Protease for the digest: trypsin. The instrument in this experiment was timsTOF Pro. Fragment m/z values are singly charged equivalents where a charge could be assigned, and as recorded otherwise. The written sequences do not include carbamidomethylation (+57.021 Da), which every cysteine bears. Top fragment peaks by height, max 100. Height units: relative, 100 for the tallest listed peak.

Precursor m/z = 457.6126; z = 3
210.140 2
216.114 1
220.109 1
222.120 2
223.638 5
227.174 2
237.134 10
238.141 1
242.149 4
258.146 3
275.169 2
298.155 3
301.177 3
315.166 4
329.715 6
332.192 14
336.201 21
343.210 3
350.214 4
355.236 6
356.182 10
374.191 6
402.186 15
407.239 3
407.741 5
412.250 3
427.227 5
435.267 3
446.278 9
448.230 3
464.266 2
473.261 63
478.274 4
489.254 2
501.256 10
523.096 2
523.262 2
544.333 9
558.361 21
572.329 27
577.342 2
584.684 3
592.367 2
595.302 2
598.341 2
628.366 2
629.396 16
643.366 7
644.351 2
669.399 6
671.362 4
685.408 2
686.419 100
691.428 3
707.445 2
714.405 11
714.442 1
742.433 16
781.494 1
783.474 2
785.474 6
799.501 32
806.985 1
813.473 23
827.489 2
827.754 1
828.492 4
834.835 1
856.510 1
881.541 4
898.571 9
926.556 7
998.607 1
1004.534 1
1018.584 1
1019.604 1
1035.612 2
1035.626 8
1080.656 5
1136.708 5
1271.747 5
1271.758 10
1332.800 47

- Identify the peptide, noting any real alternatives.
  VHVHVLGALLGQK
Reliability: 99%

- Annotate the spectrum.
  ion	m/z
internal LL	227.174
b2	237.134
internal LGA	242.149
y2-NH3	258.146
y2	275.169
y3-NH3	315.166
y3	332.192
b3	336.201
b6(2+)	343.210
internal LGAL	355.236
internal HVH	374.191
b8(2+)	407.239
b4	473.261
a5	544.333
y5	558.361
b5	572.329
y6	629.396
y7-NH3	669.399
b6	685.408
y7	686.419
a7	714.442
b7	742.433
a8	785.474
y8	799.501
b8	813.473
y9-NH3	881.541
y9	898.571
b9	926.556
y10	1035.626
y12	1271.758

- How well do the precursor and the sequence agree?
  m/z (calc) = 457.6137; error = -2.5 ppm.

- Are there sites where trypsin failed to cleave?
  There are none.

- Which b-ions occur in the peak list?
  b2, b3, b4, b5, b6, b7, b8 and b9.